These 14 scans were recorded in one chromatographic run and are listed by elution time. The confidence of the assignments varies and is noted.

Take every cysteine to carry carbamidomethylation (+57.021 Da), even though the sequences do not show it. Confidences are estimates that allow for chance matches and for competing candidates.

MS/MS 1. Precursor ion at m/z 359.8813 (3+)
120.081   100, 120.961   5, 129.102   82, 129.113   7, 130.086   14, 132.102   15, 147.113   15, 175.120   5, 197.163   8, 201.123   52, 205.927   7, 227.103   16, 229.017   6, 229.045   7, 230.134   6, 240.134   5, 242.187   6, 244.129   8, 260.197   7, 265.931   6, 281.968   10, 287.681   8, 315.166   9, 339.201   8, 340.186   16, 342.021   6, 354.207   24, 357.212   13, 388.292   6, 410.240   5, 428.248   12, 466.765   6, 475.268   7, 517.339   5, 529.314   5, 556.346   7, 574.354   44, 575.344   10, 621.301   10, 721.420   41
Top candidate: KDLFGEKIK
Posterior probability: 99%
Mods: none | Calculated monoisotopic mass: 1076.6230 Da | Backbone bonds with an ion: 8 of 8 | Protein's organism: Homo sapiens | Observed mass: 1076.622 Da | Residues the ladder does not order: none
Annotated peaks: imm(F) (120.081), y1-H2O (129.102), y1-NH3 (130.086), y1 (147.113), b2-NH3 (227.103), y2-H2O (242.187), b2 (244.129), y2 (260.197), y5 2+ (287.681), internal GEK (315.166), b3-H2O (339.201), b3-NH3 (340.186), precursor-NH3 3+ (354.207), b3 (357.212), y3 (388.292), internal GEKI (428.248), y8 2+ (475.268), y4 (517.339), y5-H2O (556.346), y5 (574.354), y6 (721.420)

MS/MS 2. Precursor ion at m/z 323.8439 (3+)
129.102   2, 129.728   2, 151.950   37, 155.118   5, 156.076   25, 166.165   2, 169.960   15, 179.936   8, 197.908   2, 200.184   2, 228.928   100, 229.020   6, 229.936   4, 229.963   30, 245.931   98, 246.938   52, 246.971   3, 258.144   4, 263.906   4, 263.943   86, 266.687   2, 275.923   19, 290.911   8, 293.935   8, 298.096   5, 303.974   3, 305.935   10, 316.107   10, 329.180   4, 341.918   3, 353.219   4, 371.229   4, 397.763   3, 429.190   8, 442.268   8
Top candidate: KEIAVLCH
Posterior probability: 90%
Mods: only the fixed ones | Calculated monoisotopic mass: 968.5113 Da | Backbone bonds with an ion: 6 of 7 | Protein's organism: Homo sapiens | Observed mass: 968.510 Da | Residues the ladder does not order: K1-E2
Annotated peaks: y1 (156.076), b2 (258.144), y2-H2O (298.096), y2 (316.107), b3-H2O (353.219), b3 (371.229), y3 (429.190), b4 (442.268)

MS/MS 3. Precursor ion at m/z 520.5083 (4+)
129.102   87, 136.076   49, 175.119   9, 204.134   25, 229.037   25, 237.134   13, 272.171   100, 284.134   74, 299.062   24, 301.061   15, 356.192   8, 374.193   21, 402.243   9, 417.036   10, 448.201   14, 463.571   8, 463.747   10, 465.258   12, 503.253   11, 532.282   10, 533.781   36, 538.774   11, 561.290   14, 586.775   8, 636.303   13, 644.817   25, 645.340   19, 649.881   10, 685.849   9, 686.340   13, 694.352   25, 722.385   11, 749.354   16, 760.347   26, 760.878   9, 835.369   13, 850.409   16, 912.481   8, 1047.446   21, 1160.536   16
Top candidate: KRGQTCVVHYTGMLEDGK
Posterior probability: 90%
Mods: only the fixed ones | Calculated monoisotopic mass: 2078.0037 Da | Backbone bonds with an ion: 8 of 17 | Protein's organism: Homo sapiens | Observed mass: 2078.004 Da | Residues the ladder does not order: K1-V8, E15-D16, G17-K18
Annotated peaks: y1-H2O (129.102), imm(Y) (136.076), y2 (204.134), b9 3+ (356.192), y4 (448.201), b8 2+ (465.258), b9 2+ (533.781), y5 (561.290), b12 2+ (694.352), y7 (749.354), y8 (850.409), b8-NH3 (912.481)

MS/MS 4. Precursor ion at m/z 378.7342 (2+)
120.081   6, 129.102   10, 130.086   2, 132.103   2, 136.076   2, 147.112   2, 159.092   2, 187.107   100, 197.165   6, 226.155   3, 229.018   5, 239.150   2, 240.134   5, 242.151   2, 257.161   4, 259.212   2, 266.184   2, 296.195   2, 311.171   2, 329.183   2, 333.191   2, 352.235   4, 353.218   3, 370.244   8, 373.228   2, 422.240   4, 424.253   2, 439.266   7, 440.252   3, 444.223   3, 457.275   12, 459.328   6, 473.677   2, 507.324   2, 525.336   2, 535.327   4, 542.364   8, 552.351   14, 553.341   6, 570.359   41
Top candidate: KQISLPA
Posterior probability: 98%
Mods: none | Calculated monoisotopic mass: 755.4541 Da | Backbone bonds with an ion: 4 of 6 | Protein's organism: Homo sapiens | Observed mass: 755.454 Da | Residues the ladder does not order: K1-Q2, P6-A7
Annotated peaks: y2 (187.107), b2-H2O (239.150), b2-NH3 (240.134), internal QI (242.151), b2 (257.161), internal QIS-H2O (311.171), internal QIS (329.183), b3-H2O (352.235), b3-NH3 (353.218), b3 (370.244), b4-H2O (439.266), b4-NH3 (440.252), b4 (457.275), a5 (542.364), b5-H2O (552.351), b5 (570.359)

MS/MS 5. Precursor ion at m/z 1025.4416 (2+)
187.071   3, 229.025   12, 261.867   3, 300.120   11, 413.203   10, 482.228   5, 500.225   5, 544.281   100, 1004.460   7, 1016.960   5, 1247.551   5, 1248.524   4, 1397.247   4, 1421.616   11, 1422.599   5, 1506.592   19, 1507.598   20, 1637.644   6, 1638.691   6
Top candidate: [Acetyl]-AADISESSGADCKGDPRNSA
Posterior probability: 90%
Mods: acetylation on the N-terminus | Calculated monoisotopic mass: 2048.8705 Da | Backbone bonds with an ion: 7 of 19 | Protein's organism: Homo sapiens | Observed mass: 2048.869 Da | Residues the ladder does not order: A1-D3, G9-D11, C12-D15, P16-A20
Annotated peaks: internal AD (187.071), b3 (300.120), b4 (413.203), b5-H2O (482.228), b5 (500.225), y5 (544.281), y9 (1004.460), y12 (1247.551), y14 (1421.616), b15 (1506.592), b15 isotope (1507.598)

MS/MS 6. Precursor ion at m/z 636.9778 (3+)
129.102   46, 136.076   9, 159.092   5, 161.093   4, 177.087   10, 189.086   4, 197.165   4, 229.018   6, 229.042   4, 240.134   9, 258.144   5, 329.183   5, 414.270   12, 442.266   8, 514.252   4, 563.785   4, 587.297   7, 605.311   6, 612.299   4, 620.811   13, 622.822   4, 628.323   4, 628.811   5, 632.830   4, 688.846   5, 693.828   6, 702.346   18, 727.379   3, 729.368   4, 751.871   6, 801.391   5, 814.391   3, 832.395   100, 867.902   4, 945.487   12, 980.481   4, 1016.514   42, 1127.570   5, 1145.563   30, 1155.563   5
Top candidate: KNRAEQWNVNYVETSA
Posterior probability: 90%
Mods: none | Calculated monoisotopic mass: 1907.9126 Da | Backbone bonds with an ion: 7 of 15 | Protein's organism: Homo sapiens | Observed mass: 1907.912 Da | Residues the ladder does not order: K1-Q6, W7-N8, E13-T14, S15-A16
Annotated peaks: imm(Y) (136.076), imm(W) (159.092), y2 (177.087), b8 2+ (514.252), b9 2+ (563.785), b10-NH3 2+ (612.299), b10 2+ (620.811), b11-NH3 2+ (693.828), b11 2+ (702.346), b6 (727.379), b12 2+ (751.871)

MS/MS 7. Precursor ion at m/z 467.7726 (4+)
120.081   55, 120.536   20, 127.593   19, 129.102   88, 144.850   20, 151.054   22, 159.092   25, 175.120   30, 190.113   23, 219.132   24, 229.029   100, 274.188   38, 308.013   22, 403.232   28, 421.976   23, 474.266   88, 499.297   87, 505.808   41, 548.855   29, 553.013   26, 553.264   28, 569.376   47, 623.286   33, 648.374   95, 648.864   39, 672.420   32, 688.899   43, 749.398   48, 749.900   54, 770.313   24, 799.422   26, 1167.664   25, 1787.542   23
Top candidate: KQISVRGLAGLGDVAEVR
Posterior probability: 90%
Mods: none | Calculated monoisotopic mass: 1867.0639 Da | Backbone bonds with an ion: 6 of 17 | Protein's organism: Homo sapiens | Observed mass: 1867.061 Da | Residues the ladder does not order: K1-G10, L11-D13
Annotated peaks: b2-H2O 2+ (120.081), y1 (175.120), y2 (274.188), y3 (403.232), y4 (474.266), b10 2+ (505.808), b13 2+ (648.374), b14-H2O 2+ (688.899)

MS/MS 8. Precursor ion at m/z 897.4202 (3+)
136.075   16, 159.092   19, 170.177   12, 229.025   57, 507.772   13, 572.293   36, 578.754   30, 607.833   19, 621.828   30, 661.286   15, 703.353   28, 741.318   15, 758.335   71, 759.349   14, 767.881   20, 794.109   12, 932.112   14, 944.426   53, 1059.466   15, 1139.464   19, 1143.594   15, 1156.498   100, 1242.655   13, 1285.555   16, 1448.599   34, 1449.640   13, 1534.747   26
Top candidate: KKLNECLQEVYEPDWPGRDEAN
Posterior probability: 90%
Mods: only the fixed ones | Calculated monoisotopic mass: 2689.2442 Da | Backbone bonds with an ion: 9 of 21 | Protein's organism: Homo sapiens | Observed mass: 2689.239 Da | Residues the ladder does not order: K1-Q8, G17-N22
Annotated peaks: imm(Y) (136.075), imm(W) (159.092), b8 2+ (507.772), b9 2+ (572.293), y10 2+ (578.754), b10 2+ (621.828), y6 (661.286), b11 2+ (703.353), y7-NH3 (741.318), y7 (758.335), b12 2+ (767.881), y8 (944.426), y9 (1059.466), y10-NH3 (1139.464), b9 (1143.594), y10 (1156.498), b10 (1242.655), y11 (1285.555), y12 (1448.599), b12 (1534.747)

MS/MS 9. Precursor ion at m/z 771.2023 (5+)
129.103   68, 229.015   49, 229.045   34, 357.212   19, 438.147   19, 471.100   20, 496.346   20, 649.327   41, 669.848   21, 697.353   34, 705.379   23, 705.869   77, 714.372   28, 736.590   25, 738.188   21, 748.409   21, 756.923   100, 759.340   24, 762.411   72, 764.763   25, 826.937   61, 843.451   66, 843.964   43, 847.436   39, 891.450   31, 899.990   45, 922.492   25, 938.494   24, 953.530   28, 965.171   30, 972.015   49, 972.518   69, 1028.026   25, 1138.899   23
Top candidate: KLDPAQSASRENLLEEQGSIALRQEQIDNQTRIT
Posterior probability: 90%
Mods: none | Calculated monoisotopic mass: 3850.9773 Da | Backbone bonds with an ion: 9 of 33 | Protein's organism: Homo sapiens | Observed mass: 3850.975 Da | Residues the ladder does not order: K1-D3, P4-N12, G18-S19, A21-T34
Annotated peaks: b3 (357.212), b12 2+ (649.327), b13-NH3 2+ (697.353), b13 2+ (705.869), b14 2+ (762.411), b15 2+ (826.937), y14 2+ (843.451), b16 2+ (891.450), y15 2+ (899.990), y17 2+ (972.015), y17 2+ isotope (972.518)

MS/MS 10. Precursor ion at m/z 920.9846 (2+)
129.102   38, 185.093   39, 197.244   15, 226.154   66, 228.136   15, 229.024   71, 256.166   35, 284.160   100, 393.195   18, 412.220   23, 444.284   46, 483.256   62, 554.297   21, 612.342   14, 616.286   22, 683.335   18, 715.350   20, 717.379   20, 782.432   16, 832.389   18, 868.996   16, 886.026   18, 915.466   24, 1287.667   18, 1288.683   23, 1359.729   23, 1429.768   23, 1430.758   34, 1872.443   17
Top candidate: [Acetyl]-AAVQAAEVKVDGSEPKLS
Posterior probability: 99%
Mods: acetylation on the N-terminus | Calculated monoisotopic mass: 1839.9578 Da | Backbone bonds with an ion: 8 of 17 | Protein's organism: Homo sapiens | Observed mass: 1839.955 Da | Residues the ladder does not order: A1-A2, V8-D11, G12-E14, P15-S18
Annotated peaks: b2 (185.093), internal PK (226.154), internal VQ (228.136), a3 (256.166), b3 (284.160), b4 (412.220), y4 (444.284), b5 (483.256), b6 (554.297), b7 (683.335), y7 (717.379), y12 (1287.667), y14 (1429.768)

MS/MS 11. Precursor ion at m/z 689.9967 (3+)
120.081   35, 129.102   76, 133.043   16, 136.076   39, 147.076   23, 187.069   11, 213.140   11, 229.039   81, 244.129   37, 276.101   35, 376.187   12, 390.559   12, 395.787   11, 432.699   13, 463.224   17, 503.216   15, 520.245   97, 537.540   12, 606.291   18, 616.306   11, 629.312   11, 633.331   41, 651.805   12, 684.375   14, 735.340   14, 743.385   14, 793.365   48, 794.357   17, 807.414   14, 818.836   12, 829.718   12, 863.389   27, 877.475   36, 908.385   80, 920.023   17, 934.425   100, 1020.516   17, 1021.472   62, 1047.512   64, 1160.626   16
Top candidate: KGFGTDEQAIIDCLGSRSN
Posterior probability: 99%
Mods: only the fixed ones | Calculated monoisotopic mass: 2066.9691 Da | Backbone bonds with an ion: 11 of 18 | Protein's organism: Homo sapiens | Observed mass: 2066.968 Da | Residues the ladder does not order: K1-D6, R17-N19
Annotated peaks: imm(F) (120.081), imm(C(cam)) (133.043), y3 (376.187), y4 (463.224), y5-NH3 (503.216), y5 (520.245), b6 (606.291), y6-NH3 (616.306), b12-H2O 2+ (629.312), y6 (633.331), b7 (735.340), y7 (793.365), b8 (863.389), y8 (908.385), b9 (934.425), y9 (1021.472), b10 (1047.512)

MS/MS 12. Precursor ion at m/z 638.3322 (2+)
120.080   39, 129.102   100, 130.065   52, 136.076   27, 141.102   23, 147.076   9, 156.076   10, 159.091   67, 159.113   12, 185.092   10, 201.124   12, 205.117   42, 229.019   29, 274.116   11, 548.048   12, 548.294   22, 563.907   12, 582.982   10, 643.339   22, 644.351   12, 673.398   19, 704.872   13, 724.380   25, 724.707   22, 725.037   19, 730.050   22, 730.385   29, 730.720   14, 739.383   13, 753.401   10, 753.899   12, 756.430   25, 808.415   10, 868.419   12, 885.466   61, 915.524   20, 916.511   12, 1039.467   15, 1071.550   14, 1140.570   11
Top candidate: KSLENAIEWSV
Posterior probability: 90%
Mods: none | Calculated monoisotopic mass: 1274.6507 Da | Backbone bonds with an ion: 4 of 10 | Protein's organism: Homo sapiens | Observed mass: 1274.650 Da | Residues the ladder does not order: K1-A6, S10-V11
Annotated peaks: imm(W) (159.091), y2 (205.117), b6 (643.339), b7 (756.430), b8 (885.466), b9 (1071.550), b10-H2O (1140.570)

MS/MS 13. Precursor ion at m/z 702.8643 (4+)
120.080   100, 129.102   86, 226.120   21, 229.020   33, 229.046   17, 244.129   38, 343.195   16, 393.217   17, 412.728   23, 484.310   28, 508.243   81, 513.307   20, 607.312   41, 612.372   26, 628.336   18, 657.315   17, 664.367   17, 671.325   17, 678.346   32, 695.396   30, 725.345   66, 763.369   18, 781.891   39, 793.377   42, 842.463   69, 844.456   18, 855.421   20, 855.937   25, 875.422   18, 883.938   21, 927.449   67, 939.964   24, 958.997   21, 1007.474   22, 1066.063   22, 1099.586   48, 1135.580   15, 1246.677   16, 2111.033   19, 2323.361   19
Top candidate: KELLQTELSGFLDAQKDVDAVDKVM[Oxidation]
Posterior probability: 99%
Mods: oxidation on M25 | Calculated monoisotopic mass: 2807.4263 Da | Backbone bonds with an ion: 16 of 24 | Protein's organism: Homo sapiens | Observed mass: 2807.428 Da | Residues the ladder does not order: K1-L4, T6-E7, D13-Q15, K23-M25
Annotated peaks: imm(F) (120.080), internal KD (244.129), internal LQT (343.195), y3 (393.217), b7-H2O 2+ (412.728), b4 (484.310), y4 (508.243), y5 (607.312), b5 (612.372), y6 (678.346), b6-H2O (695.396), y13 2+ (725.345), y14 2+ (781.891), y7 (793.377), b7 (842.463), y15 2+ (855.421), y8-NH3 (875.422), y16 2+ (883.938), y17 2+ (927.449), b17 2+ (958.997), y9 (1007.474), b19 2+ (1066.063), b10 (1099.586), y10 (1135.580), b11 (1246.677)

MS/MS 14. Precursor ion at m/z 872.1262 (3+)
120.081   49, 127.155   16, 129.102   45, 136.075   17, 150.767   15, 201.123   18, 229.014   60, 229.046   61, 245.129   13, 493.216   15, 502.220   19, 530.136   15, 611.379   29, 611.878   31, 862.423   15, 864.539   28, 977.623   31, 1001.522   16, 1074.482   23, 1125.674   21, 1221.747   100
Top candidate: KM[Oxidation]CLYFGSAFATPFLVVRHQLL
Posterior probability: 60%
Observed mass: 2613.357 Da
Annotated peaks: imm(F) (120.081), imm(Y) (136.075), internal PF (245.129), b8-H2O 2+ (493.216), b8 2+ (502.220), y10 2+ (611.379), y10 2+ isotope (611.878), y7 (864.539), y8 (977.623), b9 (1074.482), y10 (1221.747)

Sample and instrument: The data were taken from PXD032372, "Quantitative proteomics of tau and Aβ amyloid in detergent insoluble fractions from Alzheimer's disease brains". Origin (species): Homo sapiens. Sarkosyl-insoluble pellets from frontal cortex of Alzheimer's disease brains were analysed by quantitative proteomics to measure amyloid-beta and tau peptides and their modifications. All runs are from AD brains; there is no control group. Sample details: material: frontal cortex; clinical group: Alzheimer's disease. Digestion protease: Lys-N. Fragmentation by HCD; spectra measured on Orbitrap Eclipse.